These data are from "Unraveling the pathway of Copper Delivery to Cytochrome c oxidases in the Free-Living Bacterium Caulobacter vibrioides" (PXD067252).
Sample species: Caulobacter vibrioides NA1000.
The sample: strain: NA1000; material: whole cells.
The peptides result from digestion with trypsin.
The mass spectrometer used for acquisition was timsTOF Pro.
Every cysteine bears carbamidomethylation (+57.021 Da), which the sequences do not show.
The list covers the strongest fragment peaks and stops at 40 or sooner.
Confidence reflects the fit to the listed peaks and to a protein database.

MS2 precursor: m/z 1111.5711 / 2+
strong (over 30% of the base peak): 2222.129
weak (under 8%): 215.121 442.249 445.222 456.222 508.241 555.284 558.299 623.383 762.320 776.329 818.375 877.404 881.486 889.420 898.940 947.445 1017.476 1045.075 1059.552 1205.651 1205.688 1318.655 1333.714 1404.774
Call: LAELMMEAGAPAGVLNVVHGDK (confidence 0.90)
Modifications: none
Calculated mass: 2221.1235 Da
Error: +1.9 ppm
Explained intensity: 87%
Cleavages seen: 7 of 21
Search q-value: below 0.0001
Source protein: methylmalonate-semialdehyde dehydrogenase (CoA acylating) (CCNA_02357, A0A0H3CA89)
Precursor neutral mass: 2221.128 Da
Residues whose order the peaks leave open: L1-M5, M6-E7, G9-A10, P11-V14, L15-V17, H19-K22
Peaks accounted for: 456.222 (y4+) | 555.284 (y5+) | 558.299 (b5+) | 818.375 (b7+) | 881.486 (y8+) | 889.420 (b8+) | 1017.476 (b10+) | 1205.651 (y12+) | 1333.714 (y14+) | 1404.774 (y15+) | 2222.129 (prec+)